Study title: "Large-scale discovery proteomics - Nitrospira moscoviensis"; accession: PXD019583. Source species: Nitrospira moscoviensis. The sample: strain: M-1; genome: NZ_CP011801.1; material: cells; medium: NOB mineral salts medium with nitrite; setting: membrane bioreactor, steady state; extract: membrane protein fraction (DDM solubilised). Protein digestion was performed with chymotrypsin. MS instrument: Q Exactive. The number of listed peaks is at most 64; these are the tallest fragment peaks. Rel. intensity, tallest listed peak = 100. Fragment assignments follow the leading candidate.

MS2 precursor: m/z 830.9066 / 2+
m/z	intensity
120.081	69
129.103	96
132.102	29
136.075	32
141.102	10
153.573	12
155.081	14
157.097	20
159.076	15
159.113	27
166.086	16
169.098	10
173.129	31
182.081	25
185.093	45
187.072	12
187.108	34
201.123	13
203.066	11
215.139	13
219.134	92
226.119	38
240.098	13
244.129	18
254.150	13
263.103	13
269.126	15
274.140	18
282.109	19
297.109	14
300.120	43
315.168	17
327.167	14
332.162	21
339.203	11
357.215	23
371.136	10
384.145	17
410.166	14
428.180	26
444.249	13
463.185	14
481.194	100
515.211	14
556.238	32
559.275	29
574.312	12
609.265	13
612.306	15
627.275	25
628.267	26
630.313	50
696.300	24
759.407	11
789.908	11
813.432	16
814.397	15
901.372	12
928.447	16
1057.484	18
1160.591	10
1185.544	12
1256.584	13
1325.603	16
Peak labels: 132.102 is y1, 201.123 is y2-H2O, 219.134 is y2, 226.119 is b2-H2O, 244.129 is b2, 274.140 is SVS internal, 339.203 is b3-H2O, 357.215 is b3, 428.180 is PSGGE internal, 444.249 is b4, 556.238 is PSGGEQ internal, 559.275 is b5, 612.306 is b6-H2O, 630.313 is b6, 814.397 is b8, 928.447 is b10, 1057.484 is b11, 1185.544 is b12, 1256.584 is b13, 1325.603 is b14-H2O
ID: DKISDAPSGGEQASVSL, very strong
Mods: none | Chemical formula: C68H113N19O29 | Monoisotopic mass: 1659.7952 Da | Precursor error: +2.1 ppm | Intensity explained: 33% | Bonds covered: 12 of 16 | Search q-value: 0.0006 | Organism: Nitrospira moscoviensis | Neutral mass: 1659.799 Da | Residues whose order the peaks leave open: D1-K2, P7-S8, S14-V15